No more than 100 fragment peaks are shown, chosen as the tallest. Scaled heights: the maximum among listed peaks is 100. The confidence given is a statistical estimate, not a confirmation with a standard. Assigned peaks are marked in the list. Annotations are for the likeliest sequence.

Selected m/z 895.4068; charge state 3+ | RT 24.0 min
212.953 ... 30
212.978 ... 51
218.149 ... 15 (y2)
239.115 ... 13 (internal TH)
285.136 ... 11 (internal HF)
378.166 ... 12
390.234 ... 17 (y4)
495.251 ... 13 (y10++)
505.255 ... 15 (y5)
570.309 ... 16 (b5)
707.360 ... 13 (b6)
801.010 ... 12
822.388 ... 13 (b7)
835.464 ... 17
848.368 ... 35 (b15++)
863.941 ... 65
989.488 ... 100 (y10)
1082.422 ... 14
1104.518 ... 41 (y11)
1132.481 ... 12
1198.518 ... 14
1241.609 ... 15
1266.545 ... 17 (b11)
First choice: AITHFHDEEGEGEKDPNTATDATAK
Posterior probability: 90%
Modifications: none | Molecular formula: C112H170N32O45 | Calculated monoisotopic mass: 2683.1998 Da | Precursor mass error: -0.5 ppm | Matched intensity: 57% | Bond coverage: 9 of 24 | Measured neutral mass: 2683.199 Da

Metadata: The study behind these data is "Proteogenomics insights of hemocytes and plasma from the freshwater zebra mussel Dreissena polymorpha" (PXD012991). Source species: Dreissena polymorpha. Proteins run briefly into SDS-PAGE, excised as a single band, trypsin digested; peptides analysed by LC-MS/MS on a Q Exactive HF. Digestion was done with trypsin.